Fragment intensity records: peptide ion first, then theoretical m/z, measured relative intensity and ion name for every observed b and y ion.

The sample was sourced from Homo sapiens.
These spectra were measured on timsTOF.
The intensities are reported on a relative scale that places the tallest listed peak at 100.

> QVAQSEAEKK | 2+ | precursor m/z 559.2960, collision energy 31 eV
404.250 32 y3+
475.287 39 y4+
604.330 100 y5+
691.362 70 y6+
819.421 37 y7+
890.458 80 y8+

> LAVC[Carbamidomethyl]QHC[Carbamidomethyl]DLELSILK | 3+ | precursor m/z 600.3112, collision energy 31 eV
408.265 55 y7++
460.313 50 y4+
573.397 45 y5+
678.353 100 y11++
702.440 55 y6+
758.368 79 y12++
807.903 54 y13++
815.524 57 y7+
843.421 79 y14++
930.551 44 y8+
1226.529 26 b10+
1426.645 10 b12+

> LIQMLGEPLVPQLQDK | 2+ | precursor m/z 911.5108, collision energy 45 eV
262.140 47 y2+
355.234 100 b3+
486.274 55 b4+
503.282 19 y4+
631.341 46 y5+
656.380 41 b6+
728.394 49 y6+
785.423 39 b7+
827.462 66 y7+
940.546 35 y8+
1037.599 72 y9+
1223.663 32 y11+
1336.747 60 y12+
1467.788 18 y13+

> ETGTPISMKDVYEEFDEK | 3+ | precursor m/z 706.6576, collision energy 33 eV
538.251 34 y4+
667.293 76 y5+
760.335 36 y12++
796.336 20 y6+
865.403 61 y14++
944.438 37 y16++
945.471 100 b9+
959.399 31 y7+
1173.495 20 y9+

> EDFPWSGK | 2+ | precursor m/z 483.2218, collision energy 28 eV
245.077 24 b2+
291.166 40 y3+
477.246 79 y4+
574.298 100 y5+
721.367 45 y6+
836.394 25 y7+

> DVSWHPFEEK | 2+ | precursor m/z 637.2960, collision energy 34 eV
552.266 46 y4+
625.273 88 b5+
649.319 100 y5+
786.378 55 y6+
869.394 19 b7+
972.457 27 y7+
1059.489 45 y8+

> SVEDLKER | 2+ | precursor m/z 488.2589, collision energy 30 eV
187.108 20 b2+
304.162 29 y2+
432.257 14 y3+
544.261 10 b5+
545.341 53 y4+
660.367 38 y5+
789.410 100 y6+
801.399 16 b7+

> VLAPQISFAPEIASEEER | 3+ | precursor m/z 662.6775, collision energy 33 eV
284.197 82 b3+
649.279 100 y5+
720.316 45 y6+
833.400 61 y7+
851.918 71 y15++
856.493 46 b8+
927.530 42 b9+
1059.495 92 y9+

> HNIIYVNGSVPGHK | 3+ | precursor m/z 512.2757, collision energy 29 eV
284.172 60 y2+
341.188 14 y7++
365.193 77 b3+
438.246 98 y4+
478.277 100 b4+
537.314 19 y5+
624.346 66 y6+
641.341 37 b5+
642.359 43 y12++
681.368 28 y7+
740.409 21 b6+
795.411 32 y8+
894.479 30 y9+

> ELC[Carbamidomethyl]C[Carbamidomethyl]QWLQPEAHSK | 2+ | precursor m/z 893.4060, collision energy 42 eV
403.165 78 b3+
442.241 59 y4+
668.336 43 y6+
691.254 100 b5+
796.395 33 y7+
877.333 13 b6+
909.479 49 y8+
1223.617 40 y10+

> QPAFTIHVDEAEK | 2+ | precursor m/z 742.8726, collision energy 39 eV
476.235 25 y4+
591.262 62 y5+
658.356 26 b6+
690.330 62 y6+
827.389 100 y7+
940.473 62 y8+
1041.521 44 y9+
1209.590 78 b11+
1259.627 96 y11+

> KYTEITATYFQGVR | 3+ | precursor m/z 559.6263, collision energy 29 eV
331.209 20 y3+
454.740 34 b8++
459.267 32 y4+
522.256 35 b4+
606.336 100 y5+
635.340 44 b5+
736.388 39 b6+
769.399 12 y6+
807.425 28 b7+
870.447 18 y7+
908.472 26 b8+
1071.536 25 b9+

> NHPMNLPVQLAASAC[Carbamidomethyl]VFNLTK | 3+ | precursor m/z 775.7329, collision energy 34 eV
361.245 69 y3+
572.800 95 b10++
594.245 64 b5+
622.356 28 y5+
707.329 61 b6+
809.935 63 y15++
881.455 10 y7+
952.492 100 y8+
1031.509 34 b9+
1110.561 65 y10+
1181.598 42 y11+

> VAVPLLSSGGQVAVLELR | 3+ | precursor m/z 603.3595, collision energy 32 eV
288.203 90 y2+
417.246 74 y3+
530.330 67 y4+
593.402 50 b6+
629.398 28 y5+
700.435 100 y6+
799.504 69 y7+
881.509 8 b10+
927.562 62 y8+
1009.568 78 b11+